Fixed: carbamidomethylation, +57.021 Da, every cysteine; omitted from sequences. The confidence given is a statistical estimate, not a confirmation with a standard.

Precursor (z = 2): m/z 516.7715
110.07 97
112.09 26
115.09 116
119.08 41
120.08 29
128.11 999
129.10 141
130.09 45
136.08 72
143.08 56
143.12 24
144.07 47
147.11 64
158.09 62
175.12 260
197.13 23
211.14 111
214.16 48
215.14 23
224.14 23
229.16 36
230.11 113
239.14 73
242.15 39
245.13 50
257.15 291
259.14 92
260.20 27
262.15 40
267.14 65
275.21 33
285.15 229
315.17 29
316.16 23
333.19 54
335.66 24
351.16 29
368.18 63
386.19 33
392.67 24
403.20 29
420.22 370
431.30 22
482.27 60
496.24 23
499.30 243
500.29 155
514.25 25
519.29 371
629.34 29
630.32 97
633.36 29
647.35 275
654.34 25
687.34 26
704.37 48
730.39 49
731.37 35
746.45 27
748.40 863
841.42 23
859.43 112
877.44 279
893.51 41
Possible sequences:
1. (ac)-LETQVSASR, probability 85%
2. none of these, probability 15%
Mods: acetylation on the N-terminus; Precursor error: +3.6 ppm; Backbone bonds with an ion: 8 of 8; Protein match: Laminin subunit beta-3 (LAMB3, Q13751); Position in protein: 870-878; Observed mass: 1031.528 Da
Annotation:
175.12	y1
262.15	y2
333.19	y3
420.22	y4
519.29	y5
647.35	y6
748.40	y7
877.44	y8
285.15	b2
386.19	b3
514.25	b4
158.09	y1-17
245.13	y2-17
316.16	y3-17
403.20	y4-17
629.34	y6-18
630.32	y6-17
730.39	y7-18
731.37	y7-17
859.43	y8-18
267.14	b2-18
368.18	b3-18
496.24	b4-18
128.11	a1
257.15	a2
230.11	int. TQ
112.09	immonium R-17

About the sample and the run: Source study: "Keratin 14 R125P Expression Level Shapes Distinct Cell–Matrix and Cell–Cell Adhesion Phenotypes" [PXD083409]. Sample source (organism): Homo sapiens. The sample: material: integrin adhesion complexes from keratinocytes; time: 72 h culture; extract: DTBP-crosslinked integrin adhesion complex isolation, in-gel trypsin digestion. The digestion used trypsin. Mass spectrometer: Q Exactive HF.